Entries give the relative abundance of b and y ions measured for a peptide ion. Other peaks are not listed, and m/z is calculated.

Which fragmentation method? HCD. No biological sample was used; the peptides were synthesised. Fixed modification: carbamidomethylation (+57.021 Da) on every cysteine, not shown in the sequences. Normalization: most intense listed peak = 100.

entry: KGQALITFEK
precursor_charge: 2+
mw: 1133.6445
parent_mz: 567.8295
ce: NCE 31
mz_array: [147.113,186.124,276.155,314.182,385.219,423.224,498.303,524.271,611.388,637.356,712.435,750.440,821.477,859.504,949.535,988.546,1006.557]
intensity_array: [100,18,31,9,7,16,13,33,22,20,13,13,20,20,9,20,49]
ann: ["y1","b2","y2","b3","b4","y3","b5","y4","b6","y5","b7","y6","y7","b8","y8","b9","y9"]

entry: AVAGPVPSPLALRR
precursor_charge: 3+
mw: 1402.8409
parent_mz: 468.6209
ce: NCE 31
mz_array: [171.113,175.119,242.150,299.171,363.243,455.285,504.819,553.346,581.856,617.375,725.478,909.563]
intensity_array: [19,3,3,1,2,42,4,19,34,100,2,9]
ann: ["b2","y1","b3","b4","y6^2","y8^2","y9^2","y10^2","y11^2","y12^2","y6","y8"]

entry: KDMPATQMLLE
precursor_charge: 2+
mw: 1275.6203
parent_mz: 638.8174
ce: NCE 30
mz_array: [148.060,244.129,261.145,322.657,374.229,375.170,386.687,452.207,472.222,505.269,508.749,543.260,565.291,633.328,644.307,772.366,902.465,903.406,1016.490,1129.574]
intensity_array: [61,6,100,2,6,26,14,21,2,3,13,9,5,2,8,47,6,64,74,14]
ann: ["y1","b2","y2","b6^2","y3","b3","b7^2","b8^2","b4","y4","b9^2","b5","b10^2","y5","b6","b7","y8","b8","b9","b10"]

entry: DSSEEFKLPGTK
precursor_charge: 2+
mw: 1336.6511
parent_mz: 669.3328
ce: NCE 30
mz_array: [147.113,203.066,248.160,290.098,305.182,395.745,402.235,419.141,460.266,515.319,524.787,548.183,568.303,611.819,643.414,695.252,790.482,823.347,919.525,936.431,1033.484,1048.567,1090.505,1135.599,1191.553]
intensity_array: [12,11,9,4,8,2,100,8,4,27,10,13,42,32,20,8,37,4,30,29,2,14,3,10,4]
ann: ["y1","b2","y2","b3","y3","y7^2","y4","b4","y8^2","y5","y9^2","b5","y10^2","y11^2","y6","b6","y7","b7","y8","b8","b9","y9","b10","y10","b11"]

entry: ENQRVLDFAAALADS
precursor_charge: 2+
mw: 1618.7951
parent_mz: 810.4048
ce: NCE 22
mz_array: [221.077,292.114,405.198,476.235,501.754,537.272,547.272,572.791,608.309,618.309,627.321,664.852,700.370,740.405,757.884,765.378,855.432,880.405,1002.500,1073.537,1144.575,1215.612,1328.696,1399.733]
intensity_array: [5,6,13,8,1,7,7,39,100,4,3,49,26,7,14,2,5,1,6,11,13,22,6,1]
ann: ["y2","y3","y4","y5","b8^2","b9^2","y6","b10^2","b11^2","y7","b5","b12^2","b13^2","b6","b14^2","y8","b7","y9","b8","b9","b10","b11","b12","b13"]

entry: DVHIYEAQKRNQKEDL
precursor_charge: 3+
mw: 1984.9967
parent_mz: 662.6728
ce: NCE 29
mz_array: [132.102,215.103,247.129,352.162,376.171,465.246,504.266,515.786,579.815,615.333,628.309,679.855,741.876,757.352,761.386,805.924,817.928,870.445,886.458,902.469]
intensity_array: [5,5,10,81,2,21,5,2,2,18,5,13,2,5,100,11,84,5,24,3]
ann: ["y1","b2","y2","b3","y3","b4","y4","y8^2","y9^2","y10^2","b5","y11^2","b12^2","b6","y12^2","b13^2","y13^2","b14^2","y14^2","y7"]

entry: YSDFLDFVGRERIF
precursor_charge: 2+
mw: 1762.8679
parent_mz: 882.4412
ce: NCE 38
mz_array: [166.086,251.103,279.170,366.130,435.271,438.756,512.290,513.198,564.314,569.804,626.346,699.880,720.415,741.309,743.360,757.394,777.437,799.902,800.910,876.505,987.446,1023.573,1138.600,1251.684,1329.611]
intensity_array: [6,13,3,48,14,27,100,9,7,15,20,62,2,3,15,4,6,5,8,5,2,8,7,4,3]
ann: ["y1","b2","y2","b3","y3","y7^2","y8^2","b4","y4","y9^2","y10^2","y11^2","y5","b6","b12^2","y12^2","y6","b13^2","y13^2","y7","b8","y8","y9","y10","b11"]

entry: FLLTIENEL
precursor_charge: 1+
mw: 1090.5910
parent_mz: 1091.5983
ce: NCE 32
mz_array: [261.160,374.244,375.187,475.292,504.230,588.376,617.314,717.418,718.362,960.504]
intensity_array: [100,35,8,57,5,4,5,10,5,8]
ann: ["b2","b3","y3","b4","y4","b5","y5","b6","y6","b8"]